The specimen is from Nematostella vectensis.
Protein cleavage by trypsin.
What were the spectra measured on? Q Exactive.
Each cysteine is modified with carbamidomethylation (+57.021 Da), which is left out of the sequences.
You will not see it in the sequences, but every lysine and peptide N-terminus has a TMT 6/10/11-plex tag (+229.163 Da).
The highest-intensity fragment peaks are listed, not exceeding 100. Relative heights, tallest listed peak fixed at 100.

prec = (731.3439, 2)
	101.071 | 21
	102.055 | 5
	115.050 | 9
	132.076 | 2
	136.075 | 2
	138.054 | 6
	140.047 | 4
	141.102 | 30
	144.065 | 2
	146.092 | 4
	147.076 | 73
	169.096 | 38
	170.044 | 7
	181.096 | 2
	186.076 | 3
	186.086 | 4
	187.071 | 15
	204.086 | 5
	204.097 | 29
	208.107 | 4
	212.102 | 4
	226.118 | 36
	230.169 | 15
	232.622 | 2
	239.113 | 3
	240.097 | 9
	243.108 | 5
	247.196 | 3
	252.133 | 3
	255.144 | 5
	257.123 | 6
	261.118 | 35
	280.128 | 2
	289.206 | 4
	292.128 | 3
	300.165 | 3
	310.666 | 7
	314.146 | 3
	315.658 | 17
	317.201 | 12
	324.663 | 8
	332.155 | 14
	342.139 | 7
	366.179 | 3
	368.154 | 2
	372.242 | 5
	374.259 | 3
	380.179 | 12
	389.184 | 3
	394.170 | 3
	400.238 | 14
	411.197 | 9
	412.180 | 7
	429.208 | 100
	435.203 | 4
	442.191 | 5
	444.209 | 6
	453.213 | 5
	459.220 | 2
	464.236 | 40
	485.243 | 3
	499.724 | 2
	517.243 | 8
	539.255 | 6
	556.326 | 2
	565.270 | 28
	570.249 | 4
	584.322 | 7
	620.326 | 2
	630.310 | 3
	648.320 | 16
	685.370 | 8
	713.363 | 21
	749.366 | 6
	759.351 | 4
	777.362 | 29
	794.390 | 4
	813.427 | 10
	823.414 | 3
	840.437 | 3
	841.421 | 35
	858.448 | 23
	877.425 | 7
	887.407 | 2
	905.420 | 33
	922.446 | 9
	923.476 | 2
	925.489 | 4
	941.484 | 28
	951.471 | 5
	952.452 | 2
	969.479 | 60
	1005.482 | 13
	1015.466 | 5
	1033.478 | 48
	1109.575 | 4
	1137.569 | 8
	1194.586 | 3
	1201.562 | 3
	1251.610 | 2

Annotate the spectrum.
immonium Q = 101.07; immonium E = 102.06; int. GG = 115.05; int. PA-CO = 141.10; y1 = 147.08; int. PA = 169.10; y2-H2O = 186.09; y2-NH3 = 187.07; y2 = 204.10; int. QP = 226.12; intact tag = 230.17; y3-H2O = 243.11; int. QQ = 257.12; y3 = 261.12; a1 = 289.21; y4-H2O = 314.15; b1 = 317.20; y4 = 332.16; b2-CH4SO = 400.24; y5-NH3 = 412.18; y5 = 429.21; int. PSEQ = 442.19; b2 = 464.24; int. PSEQQ = 570.25; b4-CH4SO = 584.32; a4 = 620.33; b4-H2O = 630.31; b4 = 648.32; b5-CH4SO = 713.36; a5 = 749.37; b5-H2O = 759.35; b5 = 777.36; b6-CH4SO = 841.42; a6 = 877.43; b6-H2O = 887.41; b6 = 905.42; b7-CH4SO = 969.48; a7 = 1005.48; b7-H2O = 1015.47; b7 = 1033.48; b9-CH4SO = 1137.57; b10-CH4SO = 1194.59; b9 = 1201.56; b11-CH4SO = 1251.61

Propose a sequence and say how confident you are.
SM[Oxidation]PSEQQPAGGQ (confident)

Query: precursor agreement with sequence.
The error is -2.5 ppm relative to the theoretical m/z of 731.3457.

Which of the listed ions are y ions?
y1, y2, y3, y4 and y5.